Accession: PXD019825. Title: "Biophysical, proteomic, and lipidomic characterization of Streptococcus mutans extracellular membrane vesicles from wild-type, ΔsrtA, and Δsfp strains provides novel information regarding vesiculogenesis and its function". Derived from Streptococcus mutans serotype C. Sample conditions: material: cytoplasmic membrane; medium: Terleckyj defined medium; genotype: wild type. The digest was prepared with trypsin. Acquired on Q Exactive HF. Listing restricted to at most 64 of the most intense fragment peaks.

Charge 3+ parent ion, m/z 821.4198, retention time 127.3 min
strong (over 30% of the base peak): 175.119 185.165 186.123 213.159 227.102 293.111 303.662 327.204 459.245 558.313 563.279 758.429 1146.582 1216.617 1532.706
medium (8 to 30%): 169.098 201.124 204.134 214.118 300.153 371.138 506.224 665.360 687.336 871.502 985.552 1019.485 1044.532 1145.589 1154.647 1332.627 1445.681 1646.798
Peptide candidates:
1) LVNVYEVLSNDAC[+57.0215]NISLVFHR, confident
Modified residues: carbamidomethylation on C13
Theoretical neutral mass: 2461.2424 Da
Share of listed intensity explained: 65%
Protein: ATP-binding protein (SMU_683, Q8DV33)
Species: Streptococcus mutans
Measured neutral mass: 2461.238 Da
Residues whose order the peaks leave open: L1-V2, V4-L8, N10-D11, S16-L17, F19-H20
Peak annotations:
175.119  y1 +R
459.245  y3 +FH
558.313  y4 +V
758.429  y6 +SL
871.502  y7 +I
985.552  y8 +N
1145.589  y9 +C[+57.0215]
1216.617  y10 +A
1445.681  y12 +ND
1532.706  y13 +S
213.159  b2 +LV
327.204  b3 +N
185.165  a2
186.123  internal VN-CO
201.124  internal LS
214.118  internal VN
293.111  internal YE
506.224  internal NVYE